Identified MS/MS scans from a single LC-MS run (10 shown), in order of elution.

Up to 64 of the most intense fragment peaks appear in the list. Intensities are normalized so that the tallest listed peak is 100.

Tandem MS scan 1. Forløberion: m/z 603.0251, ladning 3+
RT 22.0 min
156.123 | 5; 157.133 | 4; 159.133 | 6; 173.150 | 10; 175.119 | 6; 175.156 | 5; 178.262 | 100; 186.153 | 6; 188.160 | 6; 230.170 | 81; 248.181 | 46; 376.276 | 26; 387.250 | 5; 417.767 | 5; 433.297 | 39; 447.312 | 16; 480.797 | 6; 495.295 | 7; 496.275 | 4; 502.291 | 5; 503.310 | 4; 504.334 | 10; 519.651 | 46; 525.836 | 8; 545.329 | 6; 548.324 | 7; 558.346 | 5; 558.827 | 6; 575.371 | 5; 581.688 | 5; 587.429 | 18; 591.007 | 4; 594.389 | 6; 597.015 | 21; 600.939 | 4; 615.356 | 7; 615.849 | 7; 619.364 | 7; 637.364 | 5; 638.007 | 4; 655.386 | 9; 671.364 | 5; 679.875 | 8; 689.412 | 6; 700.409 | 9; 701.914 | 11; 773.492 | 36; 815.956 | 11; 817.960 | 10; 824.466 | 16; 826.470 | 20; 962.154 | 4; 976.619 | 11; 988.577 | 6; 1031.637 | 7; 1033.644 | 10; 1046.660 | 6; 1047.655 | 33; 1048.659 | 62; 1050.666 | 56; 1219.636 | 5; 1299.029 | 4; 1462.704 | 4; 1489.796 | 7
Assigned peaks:
| m/z | ion |
|---|---|
| 376.28 | y1 +K[+229.1629] |
| 447.31 | y2 +A |
| 575.37 | y3 +Q |
| 689.41 | y4 +N |
| 587.43 | b1 +[+229.1629]-K[+229.1629] |
| 773.49 | b3 +GE |
| 387.25 | b3²⁺ |
| 988.58 | b5 +TN |
| 558.83 | b6²⁺ +Q |
| 615.85 | b7²⁺ +N |
| 679.88 | b8²⁺ +Q |
| 558.35 | y3-NH3 |
| 671.36 | b8-NH3²⁺ |
| 230.17 | whole tag |
Peptide matches:
1. [+229.1629]-K[+229.1629]GETNQNQAK[+229.1629] selected as M+2, probability 0.99

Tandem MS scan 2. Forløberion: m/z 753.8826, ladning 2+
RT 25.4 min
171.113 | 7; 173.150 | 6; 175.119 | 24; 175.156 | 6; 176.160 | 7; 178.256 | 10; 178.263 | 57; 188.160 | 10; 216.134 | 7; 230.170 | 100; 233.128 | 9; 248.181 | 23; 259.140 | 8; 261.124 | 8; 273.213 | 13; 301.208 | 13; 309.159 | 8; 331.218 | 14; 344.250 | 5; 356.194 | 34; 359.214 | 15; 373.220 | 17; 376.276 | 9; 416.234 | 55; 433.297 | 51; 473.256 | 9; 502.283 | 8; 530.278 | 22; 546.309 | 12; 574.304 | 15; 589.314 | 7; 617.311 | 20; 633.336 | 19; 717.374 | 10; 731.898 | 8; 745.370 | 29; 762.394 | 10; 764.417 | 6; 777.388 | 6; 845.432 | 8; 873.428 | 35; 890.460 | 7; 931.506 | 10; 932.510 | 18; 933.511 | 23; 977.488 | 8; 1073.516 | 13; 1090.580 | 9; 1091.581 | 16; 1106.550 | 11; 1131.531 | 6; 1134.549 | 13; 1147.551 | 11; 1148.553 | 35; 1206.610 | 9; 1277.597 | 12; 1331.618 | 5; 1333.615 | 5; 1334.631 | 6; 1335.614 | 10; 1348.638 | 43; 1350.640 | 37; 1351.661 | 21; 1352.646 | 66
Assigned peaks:
| m/z | ion |
|---|---|
| 175.12 | y1 +R |
| 373.22 | y3 +PT |
| 633.34 | y5 +PY |
| 1147.55 | y10 |
| 359.21 | b1 +[+229.1629]-E |
| 416.23 | b2 +G |
| 530.28 | b3 +N |
| 617.31 | b4 +S |
| 745.37 | b5 +Q |
| 873.43 | b6 +Q |
| 259.14 | y2-NH3 |
| 356.19 | y3-NH3 |
| 331.22 | a1 |
| 502.28 | a3 |
| 589.31 | a4 |
| 717.37 | a5 |
| 845.43 | a6 |
| 230.17 | whole tag |
| 1148.55 | y10 iso1 |
Peptide matches:
1. [+229.1629]-EGNSQQPYPTR selected as M+1, probability 0.99

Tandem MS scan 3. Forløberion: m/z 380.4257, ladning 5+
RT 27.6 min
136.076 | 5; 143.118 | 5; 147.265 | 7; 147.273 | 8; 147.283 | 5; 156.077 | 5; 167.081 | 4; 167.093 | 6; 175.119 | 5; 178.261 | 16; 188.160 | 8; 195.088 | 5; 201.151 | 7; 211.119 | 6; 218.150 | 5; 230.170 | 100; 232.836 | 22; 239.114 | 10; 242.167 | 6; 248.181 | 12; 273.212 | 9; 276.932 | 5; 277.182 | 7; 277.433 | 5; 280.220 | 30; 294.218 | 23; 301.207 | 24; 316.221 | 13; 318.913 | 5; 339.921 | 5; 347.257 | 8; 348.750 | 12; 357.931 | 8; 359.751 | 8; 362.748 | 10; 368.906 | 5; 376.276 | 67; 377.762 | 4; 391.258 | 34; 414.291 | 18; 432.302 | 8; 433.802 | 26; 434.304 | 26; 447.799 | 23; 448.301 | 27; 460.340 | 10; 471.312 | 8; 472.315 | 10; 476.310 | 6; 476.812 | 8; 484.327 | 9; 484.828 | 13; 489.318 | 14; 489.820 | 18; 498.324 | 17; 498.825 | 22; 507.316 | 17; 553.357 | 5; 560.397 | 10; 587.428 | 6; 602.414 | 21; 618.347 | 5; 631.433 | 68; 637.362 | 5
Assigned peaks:
| m/z | ion |
|---|---|
| 376.28 | y1 +K[+229.1629] |
| 507.32 | y2 +M |
| 587.43 | b1 +[+229.1629]-K[+229.1629] |
| 294.22 | b1²⁺ |
| 362.75 | b2²⁺ +H |
| 242.17 | b2³⁺ |
| 391.26 | b3²⁺ +G |
| 447.80 | b4²⁺ +L |
| 498.32 | b5²⁺ +T |
| 618.35 | y3-H2O |
| 489.32 | b5-H2O²⁺ |
| 230.17 | whole tag |
| 448.30 | b4²⁺ iso1 |
| 489.82 | b5-H2O²⁺ iso1 |
| 498.83 | b5²⁺ iso1 |
Peptide matches:
1. [+229.1629]-K[+229.1629]HGLTHEEMK[+229.1629] selected as M+1, probability 0.99

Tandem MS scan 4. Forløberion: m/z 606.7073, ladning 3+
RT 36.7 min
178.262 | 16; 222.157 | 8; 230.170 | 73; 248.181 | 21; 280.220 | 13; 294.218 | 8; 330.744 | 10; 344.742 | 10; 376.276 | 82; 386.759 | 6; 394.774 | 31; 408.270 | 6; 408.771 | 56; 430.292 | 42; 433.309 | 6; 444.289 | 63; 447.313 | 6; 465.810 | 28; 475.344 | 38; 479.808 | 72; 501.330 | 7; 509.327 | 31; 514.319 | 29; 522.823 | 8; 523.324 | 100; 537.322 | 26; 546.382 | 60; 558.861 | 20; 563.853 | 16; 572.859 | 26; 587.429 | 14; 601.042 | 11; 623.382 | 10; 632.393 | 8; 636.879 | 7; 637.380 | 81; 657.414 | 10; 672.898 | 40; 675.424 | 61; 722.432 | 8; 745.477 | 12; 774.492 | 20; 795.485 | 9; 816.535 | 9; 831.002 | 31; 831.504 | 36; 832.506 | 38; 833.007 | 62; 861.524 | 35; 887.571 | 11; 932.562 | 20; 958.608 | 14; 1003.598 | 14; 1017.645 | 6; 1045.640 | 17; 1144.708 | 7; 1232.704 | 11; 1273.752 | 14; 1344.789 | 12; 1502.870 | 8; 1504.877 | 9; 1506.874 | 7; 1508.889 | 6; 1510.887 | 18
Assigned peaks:
| m/z | ion |
|---|---|
| 376.28 | y1 +K[+229.1629] |
| 447.31 | y2 +A |
| 632.39 | y4 +NA |
| 745.48 | y5 +I |
| 587.43 | b1 +[+229.1629]-K[+229.1629] |
| 294.22 | b1²⁺ |
| 958.61 | b5 |
| 479.81 | b5²⁺ |
| 537.32 | b6²⁺ +N[+0.9840] |
| 230.17 | whole tag |
Peptide matches:
1. [+229.1629]-K[+229.1629]VQSGN[+0.9840]INAAK[+229.1629], probability 0.99

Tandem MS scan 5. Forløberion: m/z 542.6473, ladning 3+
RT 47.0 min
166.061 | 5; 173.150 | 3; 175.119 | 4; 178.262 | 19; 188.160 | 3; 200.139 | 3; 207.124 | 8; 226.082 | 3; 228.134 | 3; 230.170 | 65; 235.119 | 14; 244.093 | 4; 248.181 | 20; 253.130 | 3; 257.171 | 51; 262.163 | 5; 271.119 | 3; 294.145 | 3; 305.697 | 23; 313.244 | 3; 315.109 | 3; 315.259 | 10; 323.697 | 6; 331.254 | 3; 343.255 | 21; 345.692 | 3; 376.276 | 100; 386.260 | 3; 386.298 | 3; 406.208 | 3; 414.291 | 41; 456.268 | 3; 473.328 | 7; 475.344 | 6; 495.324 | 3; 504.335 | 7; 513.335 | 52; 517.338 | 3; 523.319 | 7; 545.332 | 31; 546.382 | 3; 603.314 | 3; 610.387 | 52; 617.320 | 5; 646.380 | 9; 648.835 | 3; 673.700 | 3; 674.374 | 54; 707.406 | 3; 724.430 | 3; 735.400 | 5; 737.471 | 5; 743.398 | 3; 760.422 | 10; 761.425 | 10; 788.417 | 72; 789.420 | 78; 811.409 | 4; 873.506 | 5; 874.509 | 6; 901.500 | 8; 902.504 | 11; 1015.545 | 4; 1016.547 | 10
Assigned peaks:
| m/z | ion |
|---|---|
| 376.28 | y1 +K[+229.1629] |
| 513.34 | y2 +H |
| 257.17 | y2²⁺ |
| 610.39 | y3 +P |
| 305.70 | y3²⁺ |
| 724.43 | y4 +N |
| 343.26 | b1 +[+229.1629]-I |
| 414.29 | b2 +A |
| 545.33 | b3 +M |
| 674.37 | b4 +E |
| 788.42 | b5 +N |
| 901.50 | b6 +I |
| 1015.55 | b7 +N |
| 495.32 | y2-H2O |
| 707.41 | y4-NH3 |
| 315.26 | a1 |
| 386.30 | a2 |
| 517.34 | a3 |
| 646.38 | a4 |
| 760.42 | a5 |
| 873.51 | a6 |
| 200.14 | internal-NI-CO |
| 207.12 | internal-PH-CO |
| 226.08 | internal-EN-H2O |
| 228.13 | internal-NI |
| 235.12 | internal-PH |
| 244.09 | internal-EN |
| 230.17 | whole tag |
| 761.43 | a5 iso1 |
| 789.42 | b5 iso1 |
| 874.51 | a6 iso1 |
| 902.50 | b6 iso1 |
| 1016.55 | b7 iso1 |
Peptide matches:
1. [+229.1629]-IAMENINPHK[+229.1629] selected as M+1, probability 0.99

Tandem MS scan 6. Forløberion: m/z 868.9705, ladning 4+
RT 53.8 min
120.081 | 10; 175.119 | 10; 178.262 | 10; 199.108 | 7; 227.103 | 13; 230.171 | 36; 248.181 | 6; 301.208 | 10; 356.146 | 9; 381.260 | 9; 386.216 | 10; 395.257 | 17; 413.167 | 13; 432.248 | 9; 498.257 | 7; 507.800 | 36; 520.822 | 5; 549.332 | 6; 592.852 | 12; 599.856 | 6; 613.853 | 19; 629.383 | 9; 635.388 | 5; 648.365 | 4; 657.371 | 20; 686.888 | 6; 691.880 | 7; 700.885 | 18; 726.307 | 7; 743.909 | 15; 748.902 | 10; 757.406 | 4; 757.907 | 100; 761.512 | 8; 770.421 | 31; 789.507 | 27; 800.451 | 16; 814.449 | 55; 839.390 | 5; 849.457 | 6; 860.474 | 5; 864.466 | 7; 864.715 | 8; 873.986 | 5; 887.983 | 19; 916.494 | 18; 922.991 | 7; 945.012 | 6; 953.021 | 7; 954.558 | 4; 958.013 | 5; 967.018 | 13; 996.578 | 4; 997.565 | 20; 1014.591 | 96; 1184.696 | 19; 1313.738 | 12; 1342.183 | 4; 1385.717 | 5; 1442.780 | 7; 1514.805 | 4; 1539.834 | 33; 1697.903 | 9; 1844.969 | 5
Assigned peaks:
| m/z | ion |
|---|---|
| 175.12 | y1 +R |
| 386.22 | y3 +PN |
| 1014.59 | y7 |
| 507.80 | y7²⁺ |
| 1184.70 | y9 +GI |
| 592.85 | y9²⁺ |
| 1442.78 | y11 +EE |
| 1539.83 | y12 +P |
| 770.42 | y12²⁺ |
| 1697.90 | y14 +GT |
| 849.46 | y14²⁺ |
| 1844.97 | y15 +F |
| 922.99 | y15²⁺ |
| 1342.18 | y24²⁺ |
| 301.21 | b1 +[+229.1629]-A |
| 432.25 | b2 +M |
| 789.51 | b3 +K[+229.1629] |
| 395.26 | b3²⁺ |
| 520.82 | b6²⁺ +PPG |
| 549.33 | b7²⁺ +G |
| 613.85 | b8²⁺ +E |
| 1313.74 | b9 +S |
| 657.37 | b9²⁺ |
| 700.89 | b10²⁺ +S |
| 1514.81 | b11 +N |
| 757.91 | b11²⁺ |
| 814.45 | b12²⁺ +L |
| 887.98 | b13²⁺ +F |
| 916.49 | b14²⁺ +G |
| 967.02 | b15²⁺ +T |
| 996.58 | y7-H2O |
| 997.57 | y7-NH3 |
| 648.37 | b9-H2O²⁺ |
| 691.88 | b10-H2O²⁺ |
| 748.90 | b11-H2O²⁺ |
| 958.01 | b15-H2O²⁺ |
| 761.51 | a3 |
| 864.47 | precursor-NH3⁴⁺ |
| 199.11 | internal-TP |
| 227.10 | internal-PE |
| 356.15 | internal-PEE |
| 413.17 | internal-PEEG |
| 629.38 | internal-PSSK[+229.1629] |
| 120.08 | immonium F |
| 230.17 | whole tag |
| 864.72 | precursor-NH3⁴⁺ iso1 |
Peptide matches:
1. [+229.1629]-AMK[+229.1629]PPGGESSNLFGTPEEGIPSSK[+229.1629]PNR selected as M+1, probability 0.99

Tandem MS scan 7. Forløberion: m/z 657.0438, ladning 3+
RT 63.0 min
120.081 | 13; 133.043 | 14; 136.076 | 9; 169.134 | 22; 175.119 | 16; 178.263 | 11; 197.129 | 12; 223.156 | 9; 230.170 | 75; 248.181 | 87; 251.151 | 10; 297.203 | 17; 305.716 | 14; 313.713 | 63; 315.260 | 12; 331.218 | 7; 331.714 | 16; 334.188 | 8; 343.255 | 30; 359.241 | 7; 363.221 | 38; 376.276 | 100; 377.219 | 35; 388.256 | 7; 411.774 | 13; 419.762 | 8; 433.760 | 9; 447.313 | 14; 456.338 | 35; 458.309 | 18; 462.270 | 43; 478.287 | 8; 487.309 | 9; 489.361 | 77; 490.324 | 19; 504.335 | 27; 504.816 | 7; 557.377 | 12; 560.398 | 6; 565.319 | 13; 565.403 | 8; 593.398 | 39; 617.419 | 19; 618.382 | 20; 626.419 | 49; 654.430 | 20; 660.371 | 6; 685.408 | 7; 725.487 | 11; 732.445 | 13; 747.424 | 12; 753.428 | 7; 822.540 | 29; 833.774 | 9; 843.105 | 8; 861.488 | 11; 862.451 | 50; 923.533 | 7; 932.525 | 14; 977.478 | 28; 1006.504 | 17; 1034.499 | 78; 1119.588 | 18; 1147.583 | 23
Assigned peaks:
| m/z | ion |
|---|---|
| 376.28 | y1 +K[+229.1629] |
| 504.34 | y2 +Q |
| 617.42 | y3 +I |
| 732.45 | y4 +D |
| 861.49 | y5 +E |
| 932.53 | y6 +A |
| 343.26 | b1 +[+229.1629]-I |
| 456.34 | b2 +L |
| 593.40 | b3 +H |
| 297.20 | b3²⁺ |
| 753.43 | b4 +C[+57.0215] |
| 377.22 | b4²⁺ |
| 433.76 | b5²⁺ +L |
| 923.53 | b6 +G |
| 462.27 | b6²⁺ |
| 487.31 | y2-NH3 |
| 315.26 | a1 |
| 565.40 | a3 |
| 133.04 | immonium C(cam) |
| 230.17 | whole tag |
Peptide matches:
1. [+229.1629]-ILHC[+57.0215]LGLAEDIQK[+229.1629] selected as M+1, probability 0.90

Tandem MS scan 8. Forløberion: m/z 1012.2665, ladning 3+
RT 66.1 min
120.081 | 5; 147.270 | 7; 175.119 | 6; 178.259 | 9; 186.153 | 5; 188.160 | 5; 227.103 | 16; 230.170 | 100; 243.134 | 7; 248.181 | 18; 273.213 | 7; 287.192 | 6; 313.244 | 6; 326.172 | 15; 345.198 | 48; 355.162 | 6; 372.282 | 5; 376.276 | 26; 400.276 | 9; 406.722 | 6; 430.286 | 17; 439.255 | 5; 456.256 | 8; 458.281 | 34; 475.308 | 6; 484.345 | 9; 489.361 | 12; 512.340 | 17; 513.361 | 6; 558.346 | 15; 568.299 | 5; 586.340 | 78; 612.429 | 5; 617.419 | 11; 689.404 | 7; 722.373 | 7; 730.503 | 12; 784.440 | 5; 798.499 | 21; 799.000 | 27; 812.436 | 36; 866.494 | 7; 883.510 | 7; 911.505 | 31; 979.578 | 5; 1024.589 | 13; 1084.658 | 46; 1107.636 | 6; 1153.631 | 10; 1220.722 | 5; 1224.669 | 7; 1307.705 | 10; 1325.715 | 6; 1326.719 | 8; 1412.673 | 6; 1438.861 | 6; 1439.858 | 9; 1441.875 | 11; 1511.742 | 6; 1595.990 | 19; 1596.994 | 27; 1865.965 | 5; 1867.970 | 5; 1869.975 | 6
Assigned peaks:
| m/z | ion |
|---|---|
| 376.28 | y1 +K[+229.1629] |
| 489.36 | y2 +L |
| 617.42 | y3 +Q |
| 730.50 | y4 +L |
| 1084.66 | y8 |
| 1595.99 | y11 +PGK[+229.1629] |
| 798.50 | y11²⁺ |
| 345.20 | b1 +[+229.1629]-D |
| 458.28 | b2 +I |
| 586.34 | b3 +Q |
| 812.44 | b5 +PE |
| 911.51 | b6 +V |
| 1024.59 | b7 +L |
| 1153.63 | b8 +E |
| 1224.67 | b9 +A |
| 1325.72 | b10 +T |
| 1307.71 | b10-H2O |
| 430.29 | a2 |
| 558.35 | a3 |
| 784.44 | a5 |
| 883.51 | a6 |
| 227.10 | internal-PE |
| 243.13 | internal-LE |
| 326.17 | internal-PEV |
| 355.16 | internal-QPE |
| 439.26 | internal-PEVL |
| 512.34 | internal-PGK[+229.1629] |
| 568.30 | internal-PEVLE |
| 230.17 | whole tag |
| 799.00 | y11²⁺ iso1 |
| 1326.72 | b10 iso1 |
| 1596.99 | y11 iso1 |
Peptide matches:
1. [+229.1629]-DIQPEVLEATIPGK[+229.1629]PGAELQLK[+229.1629] selected as M+1, probability 0.99

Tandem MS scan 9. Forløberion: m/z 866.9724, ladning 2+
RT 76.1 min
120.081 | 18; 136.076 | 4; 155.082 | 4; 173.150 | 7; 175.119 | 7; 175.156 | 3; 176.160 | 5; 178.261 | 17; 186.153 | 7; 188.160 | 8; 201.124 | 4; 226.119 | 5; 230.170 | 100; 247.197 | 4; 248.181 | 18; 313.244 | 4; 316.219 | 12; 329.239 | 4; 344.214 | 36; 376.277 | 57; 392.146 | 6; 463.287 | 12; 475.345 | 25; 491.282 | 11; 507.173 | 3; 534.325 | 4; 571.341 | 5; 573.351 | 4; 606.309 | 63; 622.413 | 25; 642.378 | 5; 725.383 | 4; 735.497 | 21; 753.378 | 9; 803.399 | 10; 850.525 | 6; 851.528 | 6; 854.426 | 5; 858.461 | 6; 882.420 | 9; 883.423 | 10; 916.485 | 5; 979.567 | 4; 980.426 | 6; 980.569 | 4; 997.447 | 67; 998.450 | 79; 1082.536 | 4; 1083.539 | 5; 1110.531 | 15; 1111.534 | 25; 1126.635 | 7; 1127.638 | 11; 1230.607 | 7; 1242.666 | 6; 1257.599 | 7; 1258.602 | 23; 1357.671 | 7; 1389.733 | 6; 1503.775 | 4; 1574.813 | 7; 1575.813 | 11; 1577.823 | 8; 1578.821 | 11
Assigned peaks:
| m/z | ion |
|---|---|
| 376.28 | y1 +K[+229.1629] |
| 475.35 | y2 +V |
| 622.41 | y3 +F |
| 735.50 | y4 +I |
| 850.53 | y5 +D |
| 979.57 | y6 +E |
| 1126.64 | y7 +F |
| 344.21 | b1 +[+229.1629]-N |
| 491.28 | b2 +F |
| 606.31 | b3 +D |
| 753.38 | b4 +F |
| 882.42 | b5 +E |
| 997.45 | b6 +D |
| 1110.53 | b7 +I |
| 1257.60 | b8 +F |
| 980.43 | b6-NH3 |
| 316.22 | a1 |
| 463.29 | a2 |
| 725.38 | a4 |
| 854.43 | a5 |
| 1082.54 | a7 |
| 392.15 | internal-DFE |
| 507.17 | internal-DFED |
| 120.08 | immonium F |
| 230.17 | whole tag |
| 851.53 | y5 iso1 |
| 883.42 | b5 iso1 |
| 980.57 | y6 iso1 |
| 998.45 | b6 iso1 |
| 1083.54 | a7 iso1 |
| 1111.53 | b7 iso1 |
| 1127.64 | y7 iso1 |
| 1258.60 | b8 iso1 |
Peptide matches:
1. [+229.1629]-NFDFEDIFVK[+229.1629] selected as M+1, probability 0.99

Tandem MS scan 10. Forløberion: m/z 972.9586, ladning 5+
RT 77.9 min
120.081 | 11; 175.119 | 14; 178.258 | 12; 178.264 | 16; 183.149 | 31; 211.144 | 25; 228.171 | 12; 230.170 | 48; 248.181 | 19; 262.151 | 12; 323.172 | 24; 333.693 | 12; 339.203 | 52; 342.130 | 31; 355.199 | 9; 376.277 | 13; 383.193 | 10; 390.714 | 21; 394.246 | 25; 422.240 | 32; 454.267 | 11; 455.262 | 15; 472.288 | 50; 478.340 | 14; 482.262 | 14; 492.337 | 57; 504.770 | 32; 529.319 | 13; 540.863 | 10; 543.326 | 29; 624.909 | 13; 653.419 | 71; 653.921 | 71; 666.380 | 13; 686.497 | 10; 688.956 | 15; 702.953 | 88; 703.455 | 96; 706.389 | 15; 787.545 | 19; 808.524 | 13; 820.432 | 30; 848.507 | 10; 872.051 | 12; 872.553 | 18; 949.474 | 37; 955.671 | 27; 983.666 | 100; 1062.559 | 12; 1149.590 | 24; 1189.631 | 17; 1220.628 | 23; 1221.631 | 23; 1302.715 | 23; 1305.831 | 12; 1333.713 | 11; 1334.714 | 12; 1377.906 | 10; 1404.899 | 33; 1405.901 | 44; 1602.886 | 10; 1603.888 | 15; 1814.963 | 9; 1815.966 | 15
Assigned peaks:
| m/z | ion |
|---|---|
| 175.12 | y1 +R |
| 262.15 | y2 +S |
| 472.29 | y4 +PL |
| 543.33 | y5 +A |
| 706.39 | y6 +Y |
| 820.43 | y7 +N |
| 949.47 | y8 +E |
| 1062.56 | y9 +L |
| 1149.59 | y10 +S |
| 1220.63 | y11 +A |
| 1333.71 | y12 +I |
| 1602.89 | y15 +GLV |
| 1814.96 | y17 +PN[+0.9840] |
| 686.50 | b2 +[+229.1629]-VK[+229.1629] |
| 787.55 | b3 +T |
| 983.67 | b5 +PV |
| 492.34 | b5²⁺ |
| 540.86 | b6²⁺ +P |
| 624.91 | b8²⁺ +PA |
| 1305.83 | b9 +G |
| 653.42 | b9²⁺ |
| 1404.90 | b10 +V |
| 702.95 | b10²⁺ |
| 872.05 | b13²⁺ +PLQ |
| 455.26 | y4-NH3 |
| 955.67 | a5 |
| 183.15 | internal-PL-CO |
| 211.14 | internal-PL |
| 323.17 | internal-PPAG |
| 339.20 | internal-PLQ |
| 342.13 | internal-PED |
| 383.19 | internal-LPN[+0.9840]G |
| 422.24 | internal-PPAGV |
| 482.26 | internal-PN[+0.9840]GLV |
| 120.08 | immonium F |
| 230.17 | whole tag |
| 653.92 | b9²⁺ iso1 |
| 703.46 | b10²⁺ iso1 |
| 872.55 | b13²⁺ iso1 |
| 1221.63 | y11 iso1 |
| 1334.71 | y12 iso1 |
| 1405.90 | b10 iso1 |
| 1603.89 | y15 iso1 |
| 1815.97 | y17 iso1 |
Peptide matches:
1. [+229.1629]-VK[+229.1629]TPVPPAGVPLQPEDLEFTK[+229.1629]LPN[+0.9840]GLVIASLENYAPLSR selected as M+2, probability 0.90

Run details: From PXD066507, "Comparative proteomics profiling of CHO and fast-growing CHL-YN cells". Source species: Cricetulus griseus. The sample: tmt channels: CHO-K1-IgG cells, CHL-YN-IgG cells, lung tissue (triplicates); fraction: 12. enzyme=trypsin. Fragmentation by HCD; spectra measured on Orbitrap Fusion Lumos.